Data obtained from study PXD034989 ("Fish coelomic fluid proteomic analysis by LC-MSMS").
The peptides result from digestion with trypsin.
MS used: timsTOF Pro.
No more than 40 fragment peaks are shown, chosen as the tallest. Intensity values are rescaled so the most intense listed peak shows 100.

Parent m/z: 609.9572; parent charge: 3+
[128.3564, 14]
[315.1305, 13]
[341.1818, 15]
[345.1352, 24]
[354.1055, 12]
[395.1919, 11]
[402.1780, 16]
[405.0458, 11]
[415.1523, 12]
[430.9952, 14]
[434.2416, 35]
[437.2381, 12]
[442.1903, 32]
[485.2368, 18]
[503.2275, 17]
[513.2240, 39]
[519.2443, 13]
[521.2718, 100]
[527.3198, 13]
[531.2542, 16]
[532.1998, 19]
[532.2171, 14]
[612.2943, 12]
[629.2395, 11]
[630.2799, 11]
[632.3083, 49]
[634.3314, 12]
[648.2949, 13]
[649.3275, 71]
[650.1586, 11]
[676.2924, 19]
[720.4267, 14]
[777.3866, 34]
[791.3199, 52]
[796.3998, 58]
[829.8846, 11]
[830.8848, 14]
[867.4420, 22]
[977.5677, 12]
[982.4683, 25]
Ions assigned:
434.2416  y4
521.2718  y5
649.3275  y6
796.3998  y7
867.4420  y8
982.4683  y9
612.2943  b6
632.3083  y6-NH3
315.1305  int(DQA)
442.1903  int(PTDQ)
676.2924  int(PTDQAY)
Assignment: AVPTDQAYDAFQSVGMK
Confidence: 90%
Other candidates: none in contention
Mods: none
Theoretical neutral mass: 1826.8509 Da
Error: -0.6 ppm
Intensity explained: 47%
Backbone bonds with an ion: 7 of 16
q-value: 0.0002
Residues the ladder does not order: A1-Q6, A7-Y8, V14-K17